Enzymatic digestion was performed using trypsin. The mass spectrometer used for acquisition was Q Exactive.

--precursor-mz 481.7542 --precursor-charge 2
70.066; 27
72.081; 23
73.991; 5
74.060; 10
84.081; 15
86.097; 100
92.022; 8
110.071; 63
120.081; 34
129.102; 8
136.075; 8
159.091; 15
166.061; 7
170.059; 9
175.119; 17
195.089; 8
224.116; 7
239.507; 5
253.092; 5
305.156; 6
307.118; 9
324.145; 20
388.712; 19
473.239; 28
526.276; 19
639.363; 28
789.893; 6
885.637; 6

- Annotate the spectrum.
  175.119 -> y1 +R | 526.276 -> y4 +GFF | 639.363 -> y5 +L | 388.712 -> y6^2 +H | 324.145 -> b2 +WH | 473.239 -> p-NH3^2 | 86.097 -> imm(L/I) | 110.071 -> imm(H) | 120.081 -> imm(F) | 159.091 -> imm(W)

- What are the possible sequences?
  WHLGFFR [98%]